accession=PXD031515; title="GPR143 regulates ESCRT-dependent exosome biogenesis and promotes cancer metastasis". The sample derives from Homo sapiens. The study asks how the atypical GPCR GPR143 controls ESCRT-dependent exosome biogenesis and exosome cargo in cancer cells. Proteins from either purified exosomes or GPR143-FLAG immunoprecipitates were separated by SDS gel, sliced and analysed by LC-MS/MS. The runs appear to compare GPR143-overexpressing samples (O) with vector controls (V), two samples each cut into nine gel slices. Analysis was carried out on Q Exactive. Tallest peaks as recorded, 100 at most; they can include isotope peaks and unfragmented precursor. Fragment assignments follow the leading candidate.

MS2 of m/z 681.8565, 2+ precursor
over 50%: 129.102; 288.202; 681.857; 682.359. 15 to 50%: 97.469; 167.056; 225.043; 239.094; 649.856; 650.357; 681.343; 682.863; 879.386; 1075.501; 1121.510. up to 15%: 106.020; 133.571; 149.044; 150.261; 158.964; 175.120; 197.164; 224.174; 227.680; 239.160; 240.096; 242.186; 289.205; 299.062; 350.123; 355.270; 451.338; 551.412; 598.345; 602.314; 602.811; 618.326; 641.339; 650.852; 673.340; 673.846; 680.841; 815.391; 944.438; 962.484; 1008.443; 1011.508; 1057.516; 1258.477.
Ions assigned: y1+ +R = 175.120; y2+ +L = 288.202; y5+ +QSD = 618.326; y7+ +NM(+15.99) = 879.386; y8+ +E = 1008.443; y9+ +L = 1121.510; b2+ +KL = 242.186; b3+ +L = 355.270; b5+ +EN = 598.345; b9+ = 1075.501; y7-CH4SO+ = 815.391; y8-CH4SO+ = 944.438; b2-H2O+ = 224.174; b9-CH4SO+ = 1011.508; b9-H2O+ = 1057.516; precursor-CH4SO++ = 649.856; precursor-NH3++ = 673.340; precursor++ = 681.857; y2+ iso1 = 289.205; precursor-CH4SO++ iso1 = 650.357; precursor-CH4SO++ iso2 = 650.852; precursor-NH3++ iso1 = 673.846; precursor++ iso1 = 682.359; precursor++ iso2 = 682.863
Rank 1: KLLENM(+15.99)QSDLR (confidence 99%)
Formula: C56H99N17O20S | Monoisotopic mass: 1361.6973 Da | Precursor error: +0.8 ppm | Explained intensity: 62% | Bond coverage: 7 of 10 | Source protein: Protein MON2 homolog (MON2, Q7Z3U7) | Residues: 12-22 | Protein's organism: Homo sapiens | Measured neutral mass: 1361.698 Da